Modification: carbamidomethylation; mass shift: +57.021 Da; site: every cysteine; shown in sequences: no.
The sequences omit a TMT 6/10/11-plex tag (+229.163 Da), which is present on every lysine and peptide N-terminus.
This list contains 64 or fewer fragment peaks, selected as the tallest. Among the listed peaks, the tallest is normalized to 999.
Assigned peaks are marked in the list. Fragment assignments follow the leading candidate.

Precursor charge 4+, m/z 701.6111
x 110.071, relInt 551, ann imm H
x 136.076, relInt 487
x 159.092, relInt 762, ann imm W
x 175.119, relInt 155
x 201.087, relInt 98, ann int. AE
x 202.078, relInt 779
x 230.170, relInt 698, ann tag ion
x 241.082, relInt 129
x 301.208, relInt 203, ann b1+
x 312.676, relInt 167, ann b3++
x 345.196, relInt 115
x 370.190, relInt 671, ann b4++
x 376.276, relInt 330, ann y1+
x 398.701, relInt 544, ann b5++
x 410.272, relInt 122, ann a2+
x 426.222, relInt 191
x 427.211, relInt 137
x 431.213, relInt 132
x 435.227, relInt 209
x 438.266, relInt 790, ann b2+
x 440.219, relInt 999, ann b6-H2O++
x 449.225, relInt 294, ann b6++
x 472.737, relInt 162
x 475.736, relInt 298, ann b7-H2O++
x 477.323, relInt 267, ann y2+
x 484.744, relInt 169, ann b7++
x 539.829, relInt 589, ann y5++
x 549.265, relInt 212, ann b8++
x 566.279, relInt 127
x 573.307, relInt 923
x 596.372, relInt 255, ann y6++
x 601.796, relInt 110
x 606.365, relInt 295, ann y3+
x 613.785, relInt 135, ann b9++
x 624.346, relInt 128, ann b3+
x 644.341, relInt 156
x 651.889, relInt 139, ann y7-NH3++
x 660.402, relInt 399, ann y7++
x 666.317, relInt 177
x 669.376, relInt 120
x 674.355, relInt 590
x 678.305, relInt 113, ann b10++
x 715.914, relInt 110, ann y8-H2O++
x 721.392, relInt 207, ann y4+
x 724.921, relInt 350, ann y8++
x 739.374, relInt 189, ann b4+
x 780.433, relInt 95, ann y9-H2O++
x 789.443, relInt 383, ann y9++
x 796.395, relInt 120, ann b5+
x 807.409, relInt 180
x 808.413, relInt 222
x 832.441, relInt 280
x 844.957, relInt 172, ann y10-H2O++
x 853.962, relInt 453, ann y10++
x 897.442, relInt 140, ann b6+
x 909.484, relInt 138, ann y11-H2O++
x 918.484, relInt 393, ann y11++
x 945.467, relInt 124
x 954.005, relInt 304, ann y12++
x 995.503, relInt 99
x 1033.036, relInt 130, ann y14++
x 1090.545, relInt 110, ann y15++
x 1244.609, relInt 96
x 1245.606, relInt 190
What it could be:
#1 AHWDGTAEEEEQIKDETK [confident, 99%]
Calculated monoisotopic mass: 2802.4281 Da | Error: -4.5 ppm | Matched intensity: 68% | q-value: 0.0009 | Cleavage: one end was not made by the enzyme

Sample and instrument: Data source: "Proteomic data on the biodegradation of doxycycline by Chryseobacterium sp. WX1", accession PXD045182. This sample is of Chryseobacterium sp. P567 origin. The protease used was trypsin. Acquired on Orbitrap Exploris 480 with HCD.